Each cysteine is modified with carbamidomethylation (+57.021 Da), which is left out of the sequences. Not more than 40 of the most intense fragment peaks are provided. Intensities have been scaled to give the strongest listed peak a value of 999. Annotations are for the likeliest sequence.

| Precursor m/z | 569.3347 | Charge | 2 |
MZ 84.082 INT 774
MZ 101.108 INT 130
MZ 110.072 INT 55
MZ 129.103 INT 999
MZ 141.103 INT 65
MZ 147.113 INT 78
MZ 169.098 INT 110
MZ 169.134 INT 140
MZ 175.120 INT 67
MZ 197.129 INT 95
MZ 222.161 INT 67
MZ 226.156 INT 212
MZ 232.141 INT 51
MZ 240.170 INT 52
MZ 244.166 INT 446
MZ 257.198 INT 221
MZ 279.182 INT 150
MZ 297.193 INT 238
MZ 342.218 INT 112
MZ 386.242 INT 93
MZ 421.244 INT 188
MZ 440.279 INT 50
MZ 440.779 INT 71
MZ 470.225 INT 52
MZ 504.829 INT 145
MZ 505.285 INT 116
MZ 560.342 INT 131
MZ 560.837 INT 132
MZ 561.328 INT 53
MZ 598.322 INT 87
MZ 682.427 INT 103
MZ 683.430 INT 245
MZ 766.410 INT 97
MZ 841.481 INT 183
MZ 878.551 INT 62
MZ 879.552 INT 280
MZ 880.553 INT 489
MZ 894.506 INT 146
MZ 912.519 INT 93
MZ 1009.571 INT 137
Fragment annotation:
147.113 y(1)+
244.166 y(2)+
841.481 y(8)+
421.244 y(8)++
912.519 y(9)+
1009.571 y(10)+
505.285 y(10)++
226.156 b(2)+
297.193 b(3)+
766.410 b(8)+
894.506 b(9)+
129.103 y(1)-H2O+
279.182 b(3)-H2O+
101.108 a(1)+
470.225 int PATEA
598.322 int PATEAK
84.082 immonium K-NH3
Ranking:
1. KPAPATEAKPK	99%
Mods: none
Molecular formula: C51H88N14O15
Monoisotopic mass: 1136.6554 Da
Error: -0.4 ppm
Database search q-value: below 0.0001
From protein: Uncharacterized protein (Esi_0228_0036, D7FS75)
Protein's organism: Ectocarpus siliculosus
Order not shown by the fragments: P4-A8

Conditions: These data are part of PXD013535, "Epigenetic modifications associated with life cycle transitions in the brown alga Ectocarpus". The specimen is from Ectocarpus siliculosus. The sample: strain: Ec32; material: histones from isolated nuclei; extract: acid-extracted histones, SDS-PAGE gel band, protease digest. The peptides come from proteins digested with trypsin. Spectra from Q Exactive HF-X, fragmentation method HCD.